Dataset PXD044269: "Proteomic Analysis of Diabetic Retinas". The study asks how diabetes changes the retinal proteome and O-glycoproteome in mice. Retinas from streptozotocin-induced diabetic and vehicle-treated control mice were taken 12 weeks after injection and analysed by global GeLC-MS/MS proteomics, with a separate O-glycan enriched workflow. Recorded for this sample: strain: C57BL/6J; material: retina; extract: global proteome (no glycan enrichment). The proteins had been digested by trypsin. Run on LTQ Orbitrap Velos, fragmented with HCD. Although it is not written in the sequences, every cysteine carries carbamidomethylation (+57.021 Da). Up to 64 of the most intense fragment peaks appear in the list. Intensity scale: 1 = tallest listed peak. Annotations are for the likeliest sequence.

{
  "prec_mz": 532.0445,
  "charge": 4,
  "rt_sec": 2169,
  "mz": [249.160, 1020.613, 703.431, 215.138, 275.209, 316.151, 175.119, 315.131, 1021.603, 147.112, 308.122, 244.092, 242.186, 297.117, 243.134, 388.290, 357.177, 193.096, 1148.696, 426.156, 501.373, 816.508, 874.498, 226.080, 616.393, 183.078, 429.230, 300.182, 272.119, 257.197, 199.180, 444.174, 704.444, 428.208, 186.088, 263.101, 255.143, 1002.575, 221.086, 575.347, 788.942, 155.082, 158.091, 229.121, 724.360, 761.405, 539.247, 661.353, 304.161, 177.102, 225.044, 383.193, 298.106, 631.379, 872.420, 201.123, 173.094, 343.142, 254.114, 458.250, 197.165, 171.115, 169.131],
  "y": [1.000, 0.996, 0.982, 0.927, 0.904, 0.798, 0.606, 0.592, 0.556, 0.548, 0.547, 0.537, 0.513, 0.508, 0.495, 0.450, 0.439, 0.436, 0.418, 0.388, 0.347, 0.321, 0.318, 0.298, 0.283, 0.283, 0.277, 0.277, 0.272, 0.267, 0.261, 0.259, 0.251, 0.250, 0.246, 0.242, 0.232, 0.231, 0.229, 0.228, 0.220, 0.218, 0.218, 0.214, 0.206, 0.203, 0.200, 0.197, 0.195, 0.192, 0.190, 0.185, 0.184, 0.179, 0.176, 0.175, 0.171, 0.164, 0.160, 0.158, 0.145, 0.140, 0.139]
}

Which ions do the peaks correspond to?
147.112 y1 +K | 275.209 y2 +K | 388.290 y3 +L | 501.373 y4 +L | 616.393 y5 +D | 703.431 y6 +S | 816.508 y7 +L | 1020.613 y9 +GF | 1148.696 y10 +K | 308.122 b3 +SGY | 257.197 y2-H2O | 316.151 int LSD | 357.177 int NEL | 428.208 int IEAN | 429.230 int LSDL | 444.174 int EANE

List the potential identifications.
SGYIEANELKGFLSDLLKK (0.99)

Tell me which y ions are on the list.
y1, y2, y3, y4, y5, y6, y7, y9 and y10.

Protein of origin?
Calretinin (Calb2, Q08331), residues 124 to 142.

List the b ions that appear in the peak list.
b3.